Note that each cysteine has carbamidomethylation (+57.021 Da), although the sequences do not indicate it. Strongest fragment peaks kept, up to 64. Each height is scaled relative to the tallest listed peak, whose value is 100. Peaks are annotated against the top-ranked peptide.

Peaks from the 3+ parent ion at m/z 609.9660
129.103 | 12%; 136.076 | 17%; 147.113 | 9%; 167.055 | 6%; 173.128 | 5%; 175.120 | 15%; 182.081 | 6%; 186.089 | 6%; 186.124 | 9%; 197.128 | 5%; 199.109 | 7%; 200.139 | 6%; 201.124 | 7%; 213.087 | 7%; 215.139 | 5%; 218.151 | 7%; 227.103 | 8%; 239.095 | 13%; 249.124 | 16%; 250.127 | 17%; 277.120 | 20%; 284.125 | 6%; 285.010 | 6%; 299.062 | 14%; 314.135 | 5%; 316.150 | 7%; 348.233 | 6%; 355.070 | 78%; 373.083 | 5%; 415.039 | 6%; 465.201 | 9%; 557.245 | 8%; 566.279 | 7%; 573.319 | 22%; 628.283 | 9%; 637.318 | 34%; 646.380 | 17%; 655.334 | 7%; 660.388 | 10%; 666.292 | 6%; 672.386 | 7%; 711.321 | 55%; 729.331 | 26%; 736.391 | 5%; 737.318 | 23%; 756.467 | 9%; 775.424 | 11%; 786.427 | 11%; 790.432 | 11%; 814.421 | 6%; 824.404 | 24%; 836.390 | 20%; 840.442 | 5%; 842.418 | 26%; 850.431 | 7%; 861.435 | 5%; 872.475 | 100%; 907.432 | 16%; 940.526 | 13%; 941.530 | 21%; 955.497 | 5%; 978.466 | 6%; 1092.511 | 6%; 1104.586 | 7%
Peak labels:
  175.120 y1
  566.279 y4
  637.318 y5
  736.391 y6
  850.431 y7
  666.292 b7
  737.318 b8
  836.390 b9
  907.432 b10
  978.466 b11
  1092.511 b12
  573.319 y5-CH4SO
  672.386 y6-CH4SO
  786.427 y7-CH4SO
Best match: GEAAHEAAVAANVAMLM[+15.9949]R (low, 50%); GEAAHEAAVAANVAM[+15.9949]LMR (low, 45%)
Positional isomers that this scan does not fully resolve.
Protein: Anthranilate phosphoribosyltransferase (trpD, A0A6S5JSK4) | Residues: 480-497 | Organism: Enterobacter cloacae

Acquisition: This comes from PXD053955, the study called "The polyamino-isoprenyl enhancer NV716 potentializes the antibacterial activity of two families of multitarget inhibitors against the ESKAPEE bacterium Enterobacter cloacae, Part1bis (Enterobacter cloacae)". The sample under study is from Enterobacter cloacae. Conditions of this sample: strain: ATCC 23355; material: cell lysate; extract: streptavidin enrichment of click-labelled proteins. Proteolysis: trypsin. Instrument | Q Exactive Plus. Charge deconvolution was applied to those fragments whose charge was readable.